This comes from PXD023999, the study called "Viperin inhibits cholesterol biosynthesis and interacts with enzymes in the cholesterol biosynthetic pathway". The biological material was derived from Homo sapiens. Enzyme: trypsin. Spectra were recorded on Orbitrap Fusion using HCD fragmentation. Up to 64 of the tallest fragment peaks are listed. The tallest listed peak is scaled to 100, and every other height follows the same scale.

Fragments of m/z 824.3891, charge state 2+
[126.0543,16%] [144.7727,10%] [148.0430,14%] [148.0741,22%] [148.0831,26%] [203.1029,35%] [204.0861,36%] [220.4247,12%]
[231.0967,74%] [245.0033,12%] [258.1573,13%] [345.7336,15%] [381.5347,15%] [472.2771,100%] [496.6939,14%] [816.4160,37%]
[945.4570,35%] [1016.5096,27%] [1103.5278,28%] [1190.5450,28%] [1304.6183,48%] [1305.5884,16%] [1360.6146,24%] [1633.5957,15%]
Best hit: TELNSSAESEQPLDK
Posterior probability: 99%
Elemental formula: C67H110N18O30; Mass error: +0.1 ppm; Bond coverage: 8 of 14; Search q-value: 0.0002; Neutral mass: 1646.764 Da
Peak annotations:
mz,ion
472.2771,y4
816.4160,y7
945.4570,y8
1016.5096,y9
1103.5278,y10
1190.5450,y11
1304.6183,y12
231.0967,b2
203.1029,a2